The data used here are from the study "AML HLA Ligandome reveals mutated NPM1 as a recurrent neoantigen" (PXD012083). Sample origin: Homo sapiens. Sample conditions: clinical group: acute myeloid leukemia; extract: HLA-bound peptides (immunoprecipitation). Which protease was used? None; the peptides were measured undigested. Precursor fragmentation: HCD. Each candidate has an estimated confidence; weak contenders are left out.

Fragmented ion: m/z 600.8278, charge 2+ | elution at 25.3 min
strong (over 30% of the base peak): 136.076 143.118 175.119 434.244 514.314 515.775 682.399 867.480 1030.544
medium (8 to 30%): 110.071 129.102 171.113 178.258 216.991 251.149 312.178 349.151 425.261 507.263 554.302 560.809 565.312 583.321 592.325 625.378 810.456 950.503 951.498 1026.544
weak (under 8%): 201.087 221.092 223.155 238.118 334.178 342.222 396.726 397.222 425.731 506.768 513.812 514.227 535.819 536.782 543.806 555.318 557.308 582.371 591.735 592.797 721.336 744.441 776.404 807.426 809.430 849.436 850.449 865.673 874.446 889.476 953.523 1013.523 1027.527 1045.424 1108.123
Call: AVYGQKEIHR - 99%
PTMs: none
Precursor mass error: -0.0 ppm
Cleavages seen: 9 of 9
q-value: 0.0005
Source protein: Ras GTPase-activating protein-binding protein 1 (G3BP1, Q13283)
Protein positions: 54-63
Residues the ladder does not order: none
Peaks accounted for:
- 515.775: y8²⁺
- 1030.544: y8
- 867.480: y7
- 143.118: a2
- 136.076: immonium Y
- 175.119: y1
- 682.399: y5
- 434.244: y7²⁺
- 554.302: y4
- 171.113: b2
- 592.325: parent-NH3²⁺
- 810.456: y6
- 312.178: y2
- 507.263: y8-NH3²⁺
- 565.312: y9²⁺
- 425.261: y3
- 1026.544: b9
- 251.149: int. IH
- 349.151: int. YGQ
- 110.071: immonium H
- 850.449: y7-NH3
- 396.726: y6-H2O²⁺
- 776.404: b7
- 1013.523: y8-NH3
- 397.222: y6-NH3²⁺
- 506.768: y8-H2O²⁺
- 889.476: b8
- 334.178: b3
- 425.731: y7-NH3²⁺
- 223.155: int. IH-CO
- 221.092: int. YG